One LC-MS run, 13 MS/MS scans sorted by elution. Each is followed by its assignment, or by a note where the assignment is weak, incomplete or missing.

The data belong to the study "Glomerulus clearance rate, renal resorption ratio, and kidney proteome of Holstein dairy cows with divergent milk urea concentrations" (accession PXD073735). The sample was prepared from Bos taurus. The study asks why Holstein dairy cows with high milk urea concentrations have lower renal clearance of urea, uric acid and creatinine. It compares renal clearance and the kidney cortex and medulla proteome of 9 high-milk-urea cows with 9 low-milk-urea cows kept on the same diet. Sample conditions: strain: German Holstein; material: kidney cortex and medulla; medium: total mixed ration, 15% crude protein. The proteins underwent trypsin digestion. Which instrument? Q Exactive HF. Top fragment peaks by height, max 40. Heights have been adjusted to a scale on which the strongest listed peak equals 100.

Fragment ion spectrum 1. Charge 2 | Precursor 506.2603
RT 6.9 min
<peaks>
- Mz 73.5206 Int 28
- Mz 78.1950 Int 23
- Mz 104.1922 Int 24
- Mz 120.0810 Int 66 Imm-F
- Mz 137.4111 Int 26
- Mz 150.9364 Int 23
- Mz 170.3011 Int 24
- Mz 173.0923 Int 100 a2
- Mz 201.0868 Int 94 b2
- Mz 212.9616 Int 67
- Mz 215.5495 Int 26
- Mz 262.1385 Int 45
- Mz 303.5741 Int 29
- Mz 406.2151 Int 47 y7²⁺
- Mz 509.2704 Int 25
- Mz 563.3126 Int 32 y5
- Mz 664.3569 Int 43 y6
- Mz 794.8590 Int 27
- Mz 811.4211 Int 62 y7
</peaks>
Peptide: AEFTSSNKK [highly likely]
Mods: none
Error: +2.7 ppm

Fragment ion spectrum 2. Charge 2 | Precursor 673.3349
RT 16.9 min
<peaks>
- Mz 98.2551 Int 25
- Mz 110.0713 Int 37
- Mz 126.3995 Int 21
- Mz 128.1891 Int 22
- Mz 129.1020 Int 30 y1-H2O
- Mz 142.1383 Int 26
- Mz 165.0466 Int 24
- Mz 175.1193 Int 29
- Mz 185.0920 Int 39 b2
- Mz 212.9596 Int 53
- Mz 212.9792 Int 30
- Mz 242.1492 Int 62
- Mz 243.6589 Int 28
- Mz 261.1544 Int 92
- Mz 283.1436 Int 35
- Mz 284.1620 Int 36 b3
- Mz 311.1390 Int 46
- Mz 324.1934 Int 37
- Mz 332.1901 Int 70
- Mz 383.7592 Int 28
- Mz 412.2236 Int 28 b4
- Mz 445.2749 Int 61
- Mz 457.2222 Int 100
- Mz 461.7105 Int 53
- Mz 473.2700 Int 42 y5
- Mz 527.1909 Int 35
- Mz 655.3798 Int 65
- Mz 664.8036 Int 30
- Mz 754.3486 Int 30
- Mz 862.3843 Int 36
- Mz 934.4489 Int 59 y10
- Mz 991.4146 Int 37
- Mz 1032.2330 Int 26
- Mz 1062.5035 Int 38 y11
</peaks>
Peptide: SPVQSAESSPTAGK [highly likely]
Mods: none
Error: +2.3 ppm

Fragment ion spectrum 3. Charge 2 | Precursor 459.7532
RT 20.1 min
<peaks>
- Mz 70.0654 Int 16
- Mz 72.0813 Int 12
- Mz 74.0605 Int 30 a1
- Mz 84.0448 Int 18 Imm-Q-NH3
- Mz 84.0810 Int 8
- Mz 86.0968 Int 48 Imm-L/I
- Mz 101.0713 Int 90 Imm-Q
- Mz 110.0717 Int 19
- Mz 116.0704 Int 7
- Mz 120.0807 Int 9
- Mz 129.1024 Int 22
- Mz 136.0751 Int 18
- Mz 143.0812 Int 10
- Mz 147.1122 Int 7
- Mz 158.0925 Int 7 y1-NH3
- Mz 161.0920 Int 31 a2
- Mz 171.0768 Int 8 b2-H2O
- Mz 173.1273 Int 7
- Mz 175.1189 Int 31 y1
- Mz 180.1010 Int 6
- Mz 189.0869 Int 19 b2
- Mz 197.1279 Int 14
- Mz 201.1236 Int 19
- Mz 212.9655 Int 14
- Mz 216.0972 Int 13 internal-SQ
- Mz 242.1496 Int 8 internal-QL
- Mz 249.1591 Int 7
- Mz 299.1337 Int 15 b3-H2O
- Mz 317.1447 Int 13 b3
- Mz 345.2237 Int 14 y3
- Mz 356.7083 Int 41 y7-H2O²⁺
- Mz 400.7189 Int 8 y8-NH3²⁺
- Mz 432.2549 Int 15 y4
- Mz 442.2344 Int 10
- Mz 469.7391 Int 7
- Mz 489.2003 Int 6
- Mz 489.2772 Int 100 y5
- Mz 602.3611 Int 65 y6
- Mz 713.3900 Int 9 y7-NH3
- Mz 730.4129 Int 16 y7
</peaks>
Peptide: TSQLGSGIR [almost certain]
Mods: none
Error: -1.3 ppm

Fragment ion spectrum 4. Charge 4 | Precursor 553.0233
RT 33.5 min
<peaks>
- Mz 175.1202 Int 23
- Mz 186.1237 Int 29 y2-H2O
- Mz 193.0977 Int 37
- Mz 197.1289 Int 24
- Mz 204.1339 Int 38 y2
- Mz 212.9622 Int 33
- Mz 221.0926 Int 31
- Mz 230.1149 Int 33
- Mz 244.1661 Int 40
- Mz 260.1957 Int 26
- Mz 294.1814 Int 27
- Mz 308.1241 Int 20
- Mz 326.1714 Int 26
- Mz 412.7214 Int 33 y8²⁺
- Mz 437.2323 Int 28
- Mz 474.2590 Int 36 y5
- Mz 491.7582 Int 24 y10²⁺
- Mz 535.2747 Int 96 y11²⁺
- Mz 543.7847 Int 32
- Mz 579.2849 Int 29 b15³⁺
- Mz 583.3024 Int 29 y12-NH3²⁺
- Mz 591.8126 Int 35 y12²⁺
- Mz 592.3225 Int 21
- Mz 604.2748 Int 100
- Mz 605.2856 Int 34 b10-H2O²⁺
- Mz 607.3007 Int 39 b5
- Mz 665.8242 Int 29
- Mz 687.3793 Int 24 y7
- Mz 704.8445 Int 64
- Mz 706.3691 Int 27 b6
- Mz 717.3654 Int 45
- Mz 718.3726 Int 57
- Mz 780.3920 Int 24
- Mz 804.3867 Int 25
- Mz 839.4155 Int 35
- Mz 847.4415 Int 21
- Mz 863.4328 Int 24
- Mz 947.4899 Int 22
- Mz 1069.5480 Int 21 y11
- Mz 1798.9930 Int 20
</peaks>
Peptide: KSDIYVC[Propionamide]M[Oxidation]ISSAHNVAAQGK [highly likely]
Mods: propionamide on C7 and oxidation on M8
Error: -1.2 ppm

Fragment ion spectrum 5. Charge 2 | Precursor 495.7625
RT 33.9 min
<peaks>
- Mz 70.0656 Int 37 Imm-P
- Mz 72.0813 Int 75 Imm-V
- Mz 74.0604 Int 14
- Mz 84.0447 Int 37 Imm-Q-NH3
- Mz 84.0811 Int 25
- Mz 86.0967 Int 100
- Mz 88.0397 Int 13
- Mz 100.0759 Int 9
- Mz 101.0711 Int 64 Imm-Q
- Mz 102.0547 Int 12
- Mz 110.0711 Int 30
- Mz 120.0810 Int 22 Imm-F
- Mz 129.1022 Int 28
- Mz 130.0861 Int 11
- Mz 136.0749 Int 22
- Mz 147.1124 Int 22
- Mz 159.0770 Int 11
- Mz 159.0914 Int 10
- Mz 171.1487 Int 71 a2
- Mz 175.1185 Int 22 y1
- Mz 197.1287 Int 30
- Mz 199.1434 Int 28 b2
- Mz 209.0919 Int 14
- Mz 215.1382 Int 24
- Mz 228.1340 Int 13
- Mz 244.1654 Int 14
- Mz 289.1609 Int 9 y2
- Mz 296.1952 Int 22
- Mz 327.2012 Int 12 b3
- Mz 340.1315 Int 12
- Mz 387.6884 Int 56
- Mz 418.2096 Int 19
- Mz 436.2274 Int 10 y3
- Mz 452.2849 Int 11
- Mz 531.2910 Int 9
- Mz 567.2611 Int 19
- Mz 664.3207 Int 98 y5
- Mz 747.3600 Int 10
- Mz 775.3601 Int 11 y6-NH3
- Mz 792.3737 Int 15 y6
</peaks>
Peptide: VVQPMFNR [almost certain]
Mods: none
Error: -1.2 ppm

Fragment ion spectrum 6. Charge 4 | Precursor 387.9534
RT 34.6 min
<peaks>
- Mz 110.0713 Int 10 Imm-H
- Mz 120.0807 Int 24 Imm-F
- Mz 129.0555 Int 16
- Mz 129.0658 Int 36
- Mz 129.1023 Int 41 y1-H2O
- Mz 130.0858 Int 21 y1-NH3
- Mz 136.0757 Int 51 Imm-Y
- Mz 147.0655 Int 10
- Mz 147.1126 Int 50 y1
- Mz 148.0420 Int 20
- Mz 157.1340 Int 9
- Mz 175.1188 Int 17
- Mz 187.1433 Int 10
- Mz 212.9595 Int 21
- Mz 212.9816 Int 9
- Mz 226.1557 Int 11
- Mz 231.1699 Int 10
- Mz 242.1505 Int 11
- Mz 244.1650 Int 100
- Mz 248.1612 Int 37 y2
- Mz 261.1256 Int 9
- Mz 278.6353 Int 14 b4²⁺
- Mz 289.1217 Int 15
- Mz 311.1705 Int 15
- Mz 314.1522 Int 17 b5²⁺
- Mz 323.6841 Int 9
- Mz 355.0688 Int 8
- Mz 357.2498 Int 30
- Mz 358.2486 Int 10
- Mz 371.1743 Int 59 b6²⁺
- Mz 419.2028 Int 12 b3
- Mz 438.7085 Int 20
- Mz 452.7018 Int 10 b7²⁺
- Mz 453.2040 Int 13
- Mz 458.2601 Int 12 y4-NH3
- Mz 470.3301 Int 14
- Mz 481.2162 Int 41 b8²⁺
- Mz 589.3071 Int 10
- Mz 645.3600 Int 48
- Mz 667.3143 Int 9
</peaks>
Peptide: RFDHANYGLNITK [almost certain]
Mods: none
Error: +0.0 ppm

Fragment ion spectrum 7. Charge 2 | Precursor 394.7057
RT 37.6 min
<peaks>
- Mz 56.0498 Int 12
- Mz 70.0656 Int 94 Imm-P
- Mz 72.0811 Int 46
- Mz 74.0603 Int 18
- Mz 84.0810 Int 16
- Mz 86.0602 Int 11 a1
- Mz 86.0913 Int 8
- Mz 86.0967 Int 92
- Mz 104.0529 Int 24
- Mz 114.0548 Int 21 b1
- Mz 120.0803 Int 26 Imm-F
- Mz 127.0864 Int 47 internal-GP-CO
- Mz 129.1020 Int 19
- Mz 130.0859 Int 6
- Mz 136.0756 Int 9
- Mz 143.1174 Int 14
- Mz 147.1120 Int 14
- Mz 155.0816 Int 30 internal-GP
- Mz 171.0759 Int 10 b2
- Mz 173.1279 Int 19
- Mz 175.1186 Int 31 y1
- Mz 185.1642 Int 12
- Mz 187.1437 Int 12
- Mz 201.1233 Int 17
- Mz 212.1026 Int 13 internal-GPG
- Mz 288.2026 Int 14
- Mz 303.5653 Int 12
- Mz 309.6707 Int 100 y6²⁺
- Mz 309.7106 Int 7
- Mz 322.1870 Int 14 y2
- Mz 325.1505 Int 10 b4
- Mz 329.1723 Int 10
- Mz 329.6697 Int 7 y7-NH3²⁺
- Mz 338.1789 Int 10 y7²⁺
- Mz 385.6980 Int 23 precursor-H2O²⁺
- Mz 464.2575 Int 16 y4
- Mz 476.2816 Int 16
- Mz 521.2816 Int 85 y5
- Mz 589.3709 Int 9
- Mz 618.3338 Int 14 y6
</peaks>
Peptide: [Acetyl]-AGPGAAFR [almost certain]
Mods: acetylation on the N-terminus
Error: -1.1 ppm

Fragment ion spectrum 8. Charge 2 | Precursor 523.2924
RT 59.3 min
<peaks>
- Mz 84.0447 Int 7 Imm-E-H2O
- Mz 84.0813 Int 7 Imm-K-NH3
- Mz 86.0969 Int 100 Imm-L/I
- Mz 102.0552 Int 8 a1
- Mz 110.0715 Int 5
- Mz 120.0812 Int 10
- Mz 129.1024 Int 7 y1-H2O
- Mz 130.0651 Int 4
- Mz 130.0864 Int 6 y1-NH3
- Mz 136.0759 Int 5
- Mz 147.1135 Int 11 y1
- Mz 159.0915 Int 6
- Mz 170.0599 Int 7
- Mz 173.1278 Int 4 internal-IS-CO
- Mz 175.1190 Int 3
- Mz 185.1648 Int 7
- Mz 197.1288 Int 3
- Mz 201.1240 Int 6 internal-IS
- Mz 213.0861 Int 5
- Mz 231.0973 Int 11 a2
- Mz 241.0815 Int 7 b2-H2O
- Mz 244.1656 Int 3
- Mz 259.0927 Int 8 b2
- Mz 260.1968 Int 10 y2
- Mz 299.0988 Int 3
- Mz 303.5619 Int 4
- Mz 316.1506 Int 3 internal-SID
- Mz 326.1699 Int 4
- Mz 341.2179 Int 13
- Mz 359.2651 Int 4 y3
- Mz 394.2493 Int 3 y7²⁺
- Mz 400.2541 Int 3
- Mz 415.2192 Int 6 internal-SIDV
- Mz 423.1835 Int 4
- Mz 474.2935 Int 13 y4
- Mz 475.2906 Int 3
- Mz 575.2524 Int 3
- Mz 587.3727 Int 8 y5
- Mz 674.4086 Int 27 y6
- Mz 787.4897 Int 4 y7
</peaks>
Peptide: EEISIDVLK [almost certain]
Mods: none
Error: -0.0 ppm

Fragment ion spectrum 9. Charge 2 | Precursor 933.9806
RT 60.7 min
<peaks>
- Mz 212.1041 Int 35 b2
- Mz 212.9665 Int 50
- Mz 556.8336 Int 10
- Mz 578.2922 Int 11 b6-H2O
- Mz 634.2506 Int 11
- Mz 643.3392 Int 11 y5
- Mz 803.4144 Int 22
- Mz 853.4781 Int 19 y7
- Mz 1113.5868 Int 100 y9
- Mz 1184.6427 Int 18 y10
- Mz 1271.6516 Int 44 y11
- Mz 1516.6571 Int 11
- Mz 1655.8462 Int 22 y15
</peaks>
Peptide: PNPSSISAPYPLPEEIR [highly likely]
Mods: none
Error: -3.0 ppm

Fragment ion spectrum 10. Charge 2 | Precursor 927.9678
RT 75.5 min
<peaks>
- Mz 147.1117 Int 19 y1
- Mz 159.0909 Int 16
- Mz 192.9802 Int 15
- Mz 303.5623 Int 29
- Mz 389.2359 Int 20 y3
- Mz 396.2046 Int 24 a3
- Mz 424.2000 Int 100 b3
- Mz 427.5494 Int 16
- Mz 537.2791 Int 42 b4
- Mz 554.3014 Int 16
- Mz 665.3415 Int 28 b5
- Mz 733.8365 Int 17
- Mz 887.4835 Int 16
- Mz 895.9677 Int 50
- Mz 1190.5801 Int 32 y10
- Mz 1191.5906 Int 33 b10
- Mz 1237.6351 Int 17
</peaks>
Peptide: [Acetyl]-MLHLQGPQMLQM[Oxidation]LEK [more likely than not] or [Acetyl]-MLHLQGPQM[Oxidation]LQMLEK [less likely]

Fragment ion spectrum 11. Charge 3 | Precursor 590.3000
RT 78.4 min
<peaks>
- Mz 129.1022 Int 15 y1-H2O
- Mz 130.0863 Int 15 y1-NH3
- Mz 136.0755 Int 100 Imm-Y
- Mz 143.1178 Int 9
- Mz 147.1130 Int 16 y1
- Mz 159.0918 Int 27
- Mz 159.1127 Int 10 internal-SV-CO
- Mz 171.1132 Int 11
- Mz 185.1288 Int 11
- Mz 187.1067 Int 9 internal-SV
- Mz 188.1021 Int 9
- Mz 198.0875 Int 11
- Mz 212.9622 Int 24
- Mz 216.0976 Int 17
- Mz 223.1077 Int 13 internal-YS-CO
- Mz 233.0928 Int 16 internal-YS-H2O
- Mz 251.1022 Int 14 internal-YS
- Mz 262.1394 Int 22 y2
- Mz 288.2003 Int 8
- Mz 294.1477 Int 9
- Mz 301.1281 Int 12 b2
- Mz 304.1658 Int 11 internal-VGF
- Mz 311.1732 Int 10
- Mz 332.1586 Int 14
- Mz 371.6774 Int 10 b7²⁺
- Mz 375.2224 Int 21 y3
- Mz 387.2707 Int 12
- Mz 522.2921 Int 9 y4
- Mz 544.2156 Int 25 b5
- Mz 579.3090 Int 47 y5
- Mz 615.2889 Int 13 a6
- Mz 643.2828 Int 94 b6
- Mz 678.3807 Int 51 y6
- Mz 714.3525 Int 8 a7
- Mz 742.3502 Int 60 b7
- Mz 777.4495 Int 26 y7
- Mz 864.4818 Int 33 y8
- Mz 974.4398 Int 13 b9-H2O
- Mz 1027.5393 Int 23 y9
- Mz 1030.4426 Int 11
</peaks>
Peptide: HYAGDVVYSVVGFIDK [almost certain]
Mods: none
Error: -2.8 ppm

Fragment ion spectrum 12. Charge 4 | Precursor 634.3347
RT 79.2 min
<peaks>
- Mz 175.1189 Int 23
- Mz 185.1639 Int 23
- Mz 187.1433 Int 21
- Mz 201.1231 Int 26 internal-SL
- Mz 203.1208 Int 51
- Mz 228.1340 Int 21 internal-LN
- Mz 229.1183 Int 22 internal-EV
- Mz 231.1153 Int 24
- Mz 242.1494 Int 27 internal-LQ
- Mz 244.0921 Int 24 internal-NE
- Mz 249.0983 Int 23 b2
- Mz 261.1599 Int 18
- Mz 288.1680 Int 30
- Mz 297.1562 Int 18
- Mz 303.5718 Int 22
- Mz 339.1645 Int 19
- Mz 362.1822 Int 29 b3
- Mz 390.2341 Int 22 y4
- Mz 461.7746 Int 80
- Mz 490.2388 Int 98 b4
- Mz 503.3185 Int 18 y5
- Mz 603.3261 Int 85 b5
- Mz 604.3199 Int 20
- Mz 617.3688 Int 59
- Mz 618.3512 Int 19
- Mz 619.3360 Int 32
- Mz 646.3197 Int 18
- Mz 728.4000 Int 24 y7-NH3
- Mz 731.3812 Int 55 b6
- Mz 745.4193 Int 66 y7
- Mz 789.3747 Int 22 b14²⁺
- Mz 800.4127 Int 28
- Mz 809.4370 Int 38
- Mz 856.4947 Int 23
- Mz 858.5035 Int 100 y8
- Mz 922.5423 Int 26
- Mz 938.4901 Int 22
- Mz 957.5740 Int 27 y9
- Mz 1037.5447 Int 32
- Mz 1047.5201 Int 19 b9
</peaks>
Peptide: [Gln->pyro-Glu]-QHLQIQSTQSSLNEVIQNLAATK [almost certain]
Mods: cyclisation to pyroglutamate on the N-terminus
Error: -1.6 ppm

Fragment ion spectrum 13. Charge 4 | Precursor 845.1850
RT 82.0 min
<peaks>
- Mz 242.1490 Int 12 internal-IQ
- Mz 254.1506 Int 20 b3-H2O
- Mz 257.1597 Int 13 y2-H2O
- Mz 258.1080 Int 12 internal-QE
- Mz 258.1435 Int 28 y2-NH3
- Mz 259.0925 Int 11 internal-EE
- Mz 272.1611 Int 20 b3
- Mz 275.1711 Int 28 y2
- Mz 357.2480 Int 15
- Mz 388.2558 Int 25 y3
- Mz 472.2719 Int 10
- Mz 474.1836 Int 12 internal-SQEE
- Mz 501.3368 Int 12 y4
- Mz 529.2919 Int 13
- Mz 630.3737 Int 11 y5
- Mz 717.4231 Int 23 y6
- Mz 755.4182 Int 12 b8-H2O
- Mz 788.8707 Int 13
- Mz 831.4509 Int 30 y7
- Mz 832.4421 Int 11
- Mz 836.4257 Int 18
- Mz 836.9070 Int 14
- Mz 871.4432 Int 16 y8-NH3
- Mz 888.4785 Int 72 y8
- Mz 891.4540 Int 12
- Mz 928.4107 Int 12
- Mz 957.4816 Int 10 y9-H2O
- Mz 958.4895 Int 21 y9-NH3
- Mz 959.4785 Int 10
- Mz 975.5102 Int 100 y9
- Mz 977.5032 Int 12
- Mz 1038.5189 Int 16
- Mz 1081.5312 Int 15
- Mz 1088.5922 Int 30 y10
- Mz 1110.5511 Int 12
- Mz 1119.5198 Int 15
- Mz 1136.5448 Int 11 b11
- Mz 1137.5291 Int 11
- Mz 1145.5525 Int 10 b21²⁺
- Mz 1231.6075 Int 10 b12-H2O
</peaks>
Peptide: LTGLTSSISEM[Oxidation]ILGHLFSQEELSGNSELIQK [highly likely]
Mods: oxidation on M11
Error: +1.1 ppm